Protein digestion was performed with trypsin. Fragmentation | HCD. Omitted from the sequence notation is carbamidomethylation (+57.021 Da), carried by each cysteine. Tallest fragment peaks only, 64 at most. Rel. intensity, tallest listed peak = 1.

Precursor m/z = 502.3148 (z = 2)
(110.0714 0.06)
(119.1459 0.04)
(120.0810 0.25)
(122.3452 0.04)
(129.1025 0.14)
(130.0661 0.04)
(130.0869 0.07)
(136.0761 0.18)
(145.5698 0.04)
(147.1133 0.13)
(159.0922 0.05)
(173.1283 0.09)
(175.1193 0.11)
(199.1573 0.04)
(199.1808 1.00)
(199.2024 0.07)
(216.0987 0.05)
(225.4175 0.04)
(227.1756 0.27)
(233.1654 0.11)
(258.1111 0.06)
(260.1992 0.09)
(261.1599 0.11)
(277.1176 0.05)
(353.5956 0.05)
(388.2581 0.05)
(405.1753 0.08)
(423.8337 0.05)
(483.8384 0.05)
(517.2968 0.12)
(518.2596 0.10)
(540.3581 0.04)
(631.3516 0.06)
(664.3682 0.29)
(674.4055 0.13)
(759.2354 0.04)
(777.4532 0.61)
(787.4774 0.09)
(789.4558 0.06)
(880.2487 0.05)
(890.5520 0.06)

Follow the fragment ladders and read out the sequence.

Precursor at m/z 502.3148 and 2+, hence neutral mass 1002.615 Da.

y-ion ladder, read starting at the C-terminus, from H2O plus a proton (19.018):
y1 147.1133: +128.0955 = K
y2 260.1992: +113.0859 = L/I
y3 388.2581: +128.0589 = Q
y4 517.2968: +129.0387 = E
y5 664.3682: +147.0714 = F
y6 777.4532: +113.0850 = L/I
y7 890.5520: +113.0988 = L/I
MH+ exceeds the last y ion by 113.07, corresponding to L/I

The peptide in the match is LIIFEQLK, at 1002.611 Da by calculation. These steps cannot tell L from I.

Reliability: confident
Peak labels:
ion	m/z
immonium F	120.0810
y1-H2O	129.1025
y1-NH3	130.0869
y1	147.1133
a2	199.1808
b2	227.1756
internal-IF-CO	233.1654
internal-EQ	258.1111
y2	260.1992
internal-IF	261.1599
internal-FE	277.1176
y3	388.2581
internal-FEQ	405.1753
y4	517.2968
internal-IFEQ	518.2596
y5	664.3682
y6	777.4532
y7	890.5520